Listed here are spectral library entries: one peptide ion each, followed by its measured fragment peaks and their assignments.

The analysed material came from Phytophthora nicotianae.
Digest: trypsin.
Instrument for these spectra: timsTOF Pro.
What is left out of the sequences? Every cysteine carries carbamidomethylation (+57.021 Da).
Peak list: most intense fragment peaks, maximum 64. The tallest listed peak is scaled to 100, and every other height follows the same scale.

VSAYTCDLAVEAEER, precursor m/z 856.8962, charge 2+
356.0460 1; 393.2170 1 a(4)+; 421.2090 3 b(4)+; 423.1860 1 int SAYT; 433.2070 4 y(3)+; 494.2480 1; 503.0390 1; 504.2390 4 y(4)+; 522.2590 1 b(5)+; 580.2420 2
582.2160 1; 591.2400 2; 597.6100 1; 598.2730 1; 605.3180 1; 612.7350 1; 615.2740 1 y(5)-H2O+; 633.2880 12 y(5)+; 646.8000 2 y(11)++; 651.2950 1
671.8400 1; 714.3600 3; 716.3650 3; 725.3050 1; 732.3510 11 y(6)+; 763.8440 7 y(13)++; 766.4010 1; 785.3750 2 y(7)-H2O+; 785.8120 2; 793.4210 1
797.3210 2 b(7)+; 803.3860 19 y(7)+; 805.3940 1; 815.3580 1; 826.3810 2; 848.3920 8 parent-NH3++; 858.9170 7; 864.3670 1; 882.4010 1 a(8)+; 910.4040 3 b(8)+
916.4580 5 y(8)+; 918.4860 1; 937.4180 2; 981.4360 8 b(9)+; 984.4110 1; 1031.4919 6 y(9)+; 1080.4950 1 b(10)+; 1110.6550 1; 1117.6140 1; 1191.5229 11 y(10)+
1201.4960 2; 1292.5861 6 y(11)+; 1455.6639 8 y(12)+; 1500.6970 2; 1577.7350 2; 1613.7070 4 y(14)+; 1664.6860 4; 1694.7740 26; 1710.9110 3; 1712.7780 100 parent+
Reliability: 99%

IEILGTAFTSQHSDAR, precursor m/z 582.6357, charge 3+
215.1450 5; 243.1350 7 b(2)+; 246.1550 4 y(2)+; 340.1590 3; 356.2210 7 b(3)+; 393.1770 7; 411.1950 6; 448.2170 3 y(4)+; 478.2430 8; 496.2850 4
506.2650 6; 509.2770 13; 518.2980 3; 524.2780 3; 565.2810 6; 585.2780 17 y(5)+; 611.2870 4; 615.2940 3; 621.7870 3; 622.3520 36
630.3030 5 y(12)-H2O++; 650.4000 5; 686.8330 4 y(13)-H2O++; 732.3930 4; 735.4420 15; 743.3760 9 y(14)-H2O++; 774.4230 4; 789.4660 4; 790.9030 3; 800.3660 30 y(7)+
816.9000 4 y(15)++; 817.4050 15; 836.4870 13; 876.4850 5; 883.3900 3 y(8)-H2O+; 901.4140 29 y(8)+; 907.5010 3; 921.4700 3; 937.4430 5; 937.5410 21
945.4170 3; 947.4880 6; 951.4810 4; 1017.4980 4; 1032.4650 6; 1034.5850 9; 1048.4780 38 y(9)+; 1050.5360 6; 1109.6200 5; 1119.5250 25 y(10)+
1145.5370 11; 1163.6580 18; 1220.5610 12 y(11)+; 1260.6010 9; 1272.7000 5; 1277.5620 100 y(12)+; 1287.5890 4; 1373.6660 11 y(13)-NH3+; 1390.6990 79; 1391.6801 17
1425.6680 17; 1503.7600 56 y(14)+; 1507.7061 3; 1614.7800 6 y(15)-H2O+
Reliability: 99%

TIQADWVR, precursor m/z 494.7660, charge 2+
215.1500 1; 274.1930 1; 375.2420 1; 379.1970 1; 456.2000 2; 460.2690 8 y(3)+; 473.2160 2; 484.1840 1; 575.3000 13 y(4)+; 587.3550 1
600.3380 1; 646.3330 35 y(5)+; 655.4110 2; 756.4000 8; 757.3690 13 y(6)-NH3+; 774.3930 100 y(6)+; 887.4820 2 y(7)+; 888.4650 2
Reliability: 99%

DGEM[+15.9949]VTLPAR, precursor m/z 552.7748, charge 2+
267.0620 2; 277.0840 2 int EM[+15.9949]; 284.0920 5 b(3)-H2O+; 298.1470 2; 302.1040 9 b(3)+; 316.0970 3 int GEM[+15.9949]-H2O; 326.1870 2 y(3)-NH3+; 334.1050 3 int GEM[+15.9949]; 343.2110 33 y(3)+; 367.1280 3
368.1180 2; 414.0920 1; 431.1220 7 b(4)-H2O+; 432.1150 2; 448.2590 1; 449.1340 27 b(4)+; 456.2950 18 y(4)+; 459.2270 2; 484.2090 4 b(5)-CH4SO+; 503.7640 2
511.7650 2; 512.2830 5; 520.2130 5 a(5)+; 525.2580 2; 529.2880 3; 532.1710 2; 534.7600 2; 536.2560 3; 540.3370 3; 548.2090 6 b(5)+
549.1850 2; 557.3420 100 y(5)+; 568.2440 2; 585.2610 3; 613.2390 2; 617.2780 2; 621.2590 3 a(6)+; 627.2400 4; 631.2460 7 b(6)-H2O+; 633.3040 1
638.4030 1 y(6)-H2O+; 649.2540 6 b(6)+; 651.2690 2; 656.4100 59 y(6)+; 666.3960 5; 690.3100 2; 699.2990 3; 726.3040 1; 739.4540 6 y(7)-CH4SO+; 740.4430 4
744.3220 5 b(7)-H2O+; 762.3440 5 b(7)+; 763.4050 3; 803.4450 34 y(7)+; 860.3860 2; 877.3700 1; 932.4880 4 y(8)+; 935.4850 2; 989.5100 4 y(9)+; 999.5160 2
1000.5060 4; 1032.5330 1; 1040.5380 57; 1059.3781 6
Reliability: 99%